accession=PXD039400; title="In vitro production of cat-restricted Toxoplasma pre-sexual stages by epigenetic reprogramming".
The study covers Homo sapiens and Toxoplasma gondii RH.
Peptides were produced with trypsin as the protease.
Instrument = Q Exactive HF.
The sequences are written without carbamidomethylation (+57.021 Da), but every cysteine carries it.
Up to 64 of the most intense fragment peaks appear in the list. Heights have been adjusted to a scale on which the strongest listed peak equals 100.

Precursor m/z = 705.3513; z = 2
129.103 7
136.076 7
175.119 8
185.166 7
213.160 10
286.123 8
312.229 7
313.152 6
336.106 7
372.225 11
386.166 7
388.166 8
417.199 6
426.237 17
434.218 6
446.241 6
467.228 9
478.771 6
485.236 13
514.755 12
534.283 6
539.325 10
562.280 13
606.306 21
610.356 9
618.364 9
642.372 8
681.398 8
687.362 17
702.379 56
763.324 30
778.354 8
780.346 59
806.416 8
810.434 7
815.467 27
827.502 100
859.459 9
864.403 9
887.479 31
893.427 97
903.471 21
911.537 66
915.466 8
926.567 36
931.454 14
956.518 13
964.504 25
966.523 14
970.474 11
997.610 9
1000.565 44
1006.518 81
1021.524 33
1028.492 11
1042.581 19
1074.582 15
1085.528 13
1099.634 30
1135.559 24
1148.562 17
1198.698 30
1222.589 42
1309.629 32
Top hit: MGM[+15.9949]YPGVLVPSSR
P(correct): 75%
Other candidates: M[+15.9949]GMYPGVLVPSSR (15%)
The site of the modification is ambiguous.
From protein: Arylsulfatase A (ARSA, P15289); Residues: 85-97; Species: Homo sapiens
Fragment assignments, assuming the first: {"y1": 175.119, "y4": 446.241, "y9": 911.537, "y10": 1074.582, "b3": 336.106, "b11": 1148.562, "immonium Y": 136.076}
Likely co-fragmented peptide: GAVDAAVPTNIIAAK, 2+, precursor 705.90. Ions: b6 485.236, y8 827.502, y9 926.567, y10 997.610